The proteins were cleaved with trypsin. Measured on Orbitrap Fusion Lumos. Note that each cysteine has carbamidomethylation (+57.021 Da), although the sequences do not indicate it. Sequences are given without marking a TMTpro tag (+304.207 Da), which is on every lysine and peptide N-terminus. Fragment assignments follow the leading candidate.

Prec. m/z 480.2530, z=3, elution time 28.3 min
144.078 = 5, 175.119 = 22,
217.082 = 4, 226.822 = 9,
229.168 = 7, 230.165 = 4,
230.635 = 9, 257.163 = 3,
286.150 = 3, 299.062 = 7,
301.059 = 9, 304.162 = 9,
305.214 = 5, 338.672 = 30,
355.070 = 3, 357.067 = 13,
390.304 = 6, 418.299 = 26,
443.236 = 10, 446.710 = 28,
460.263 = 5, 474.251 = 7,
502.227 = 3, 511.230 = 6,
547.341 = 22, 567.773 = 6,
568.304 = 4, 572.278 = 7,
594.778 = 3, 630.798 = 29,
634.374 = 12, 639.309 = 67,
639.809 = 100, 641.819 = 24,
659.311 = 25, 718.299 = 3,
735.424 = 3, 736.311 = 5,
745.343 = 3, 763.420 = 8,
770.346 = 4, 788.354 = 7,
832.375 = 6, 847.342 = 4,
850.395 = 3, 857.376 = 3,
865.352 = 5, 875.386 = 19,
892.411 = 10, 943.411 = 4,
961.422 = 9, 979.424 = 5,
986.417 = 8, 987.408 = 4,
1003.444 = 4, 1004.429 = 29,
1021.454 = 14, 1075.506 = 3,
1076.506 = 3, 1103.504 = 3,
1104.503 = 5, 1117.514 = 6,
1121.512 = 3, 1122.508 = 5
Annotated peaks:
175.119  y1+ +R
304.162  y2+ +E
460.263  y3+ +R
230.635  y3++
338.672  y5++ +SE
892.411  y7+ +SE
446.710  y7++
1021.454  y8+ +E
511.230  y8++
418.299  b1+ +I
547.341  b2+ +E
634.374  b3+ +S
763.420  b4+ +E
568.304  b7++ +SER
286.150  y2-H2O+
443.236  y3-NH3+
572.278  y4-NH3+
659.311  y5-NH3+
788.354  y6-NH3+
875.386  y7-NH3+
1003.444  y8-H2O+
1004.429  y8-NH3+
502.227  y8-H2O++
390.304  a1+
735.424  a4+
474.251  precursor-H2O+++
217.082  int. ES
305.214  intact tag
Putative peptide: IESESERER
Confidence: 99%
Mods: only the fixed ones
Chemical formula: C52[13C]7H100N16[15N]2O23
Mass error: -0.9 ppm
Explained intensity: 47%